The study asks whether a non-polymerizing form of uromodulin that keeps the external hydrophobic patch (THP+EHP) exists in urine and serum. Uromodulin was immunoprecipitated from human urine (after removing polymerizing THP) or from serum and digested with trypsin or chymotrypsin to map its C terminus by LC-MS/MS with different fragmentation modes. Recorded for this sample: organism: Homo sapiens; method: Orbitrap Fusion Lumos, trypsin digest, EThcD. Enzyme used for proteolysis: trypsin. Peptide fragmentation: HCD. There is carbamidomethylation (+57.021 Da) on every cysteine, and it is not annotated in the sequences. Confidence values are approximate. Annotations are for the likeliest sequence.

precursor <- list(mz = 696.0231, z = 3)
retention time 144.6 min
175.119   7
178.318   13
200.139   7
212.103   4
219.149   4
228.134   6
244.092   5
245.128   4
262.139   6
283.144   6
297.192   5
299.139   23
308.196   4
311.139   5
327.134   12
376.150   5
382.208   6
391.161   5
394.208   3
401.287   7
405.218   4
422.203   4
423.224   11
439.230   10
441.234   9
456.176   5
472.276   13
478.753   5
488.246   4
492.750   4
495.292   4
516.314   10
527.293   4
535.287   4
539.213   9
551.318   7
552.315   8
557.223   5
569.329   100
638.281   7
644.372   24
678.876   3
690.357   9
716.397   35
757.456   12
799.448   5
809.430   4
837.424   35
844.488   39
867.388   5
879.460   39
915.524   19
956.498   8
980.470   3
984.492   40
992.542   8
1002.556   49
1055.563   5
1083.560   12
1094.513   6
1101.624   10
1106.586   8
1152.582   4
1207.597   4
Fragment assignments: y2 +DK = 262.139, y4 +PI = 472.276, y5 +P = 569.329, y6 +F = 716.397, y7 +Y = 879.460, y8 +I = 992.542, y9 +N = 1106.586, b2 +YY = 327.134, b3 +E = 456.176, b4 +T = 557.223, b8 = 867.388, b9 +L = 980.470, b10 +N = 1094.513, b11 +I = 1207.597, y5-H2O = 551.318, b4-H2O = 539.213, b5-H2O = 638.281, a2 = 299.139, internal LN-CO = 200.139, internal GPG = 212.103, internal LN = 228.134, internal FP = 245.128, internal YF-CO = 283.144, internal PPI = 308.196, internal YF = 311.139, internal PGLN = 382.208, internal PPID = 423.224, internal PGLNI = 495.292
Best hit: YYETVGPGLNIYFPPIDK (0.99)
Chemical formula: C101H144N20O28
Calculated monoisotopic mass: 2085.0459 Da
Mass error: +0.8 ppm
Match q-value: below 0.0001
Neutral mass: 2085.047 Da
Likely interfering peptide: LRQEYFFVSASLQDLLR (3+, m/z 695.71): y1 = 175.119, y3 = 401.287, y4 = 516.314, b4 = 527.293, y5 = 644.372, b5 = 690.357, y6 = 757.456, b6 = 837.424, y7 = 844.488, y8 = 915.524, b7 = 984.492, y9 = 1002.556, b8 = 1083.560, y10 = 1101.624